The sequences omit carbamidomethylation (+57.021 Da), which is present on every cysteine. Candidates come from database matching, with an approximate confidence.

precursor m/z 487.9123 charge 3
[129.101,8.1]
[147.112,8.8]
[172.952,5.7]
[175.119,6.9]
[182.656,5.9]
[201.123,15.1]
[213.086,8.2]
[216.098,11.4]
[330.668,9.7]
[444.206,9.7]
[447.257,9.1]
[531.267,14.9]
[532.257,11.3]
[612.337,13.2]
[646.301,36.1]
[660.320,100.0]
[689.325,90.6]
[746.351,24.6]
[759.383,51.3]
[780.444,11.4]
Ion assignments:
y1-H2O 129.101
y1 147.112
y6^2 330.668
y4-H2O 444.206
y6 660.320
b6 689.325
Call: KYGPNELPTEEGK [0.90]
PTMs: none
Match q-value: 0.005
Protein: Calcium-transporting ATPase sarcoplasmic/endoplasmic reticulum type (SERCA, P22700)
Organism: Drosophila melanogaster
Residues whose order the peaks leave open: K1-E6, P8-G12

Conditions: Sample origin: Drosophila melanogaster. Experimental condition: strain: S2 cells; material: nuclear extract; extract: immunoprecipitation eluate. Proteolysis was carried out with trypsin. Acquisition instrument: Orbitrap Fusion Lumos.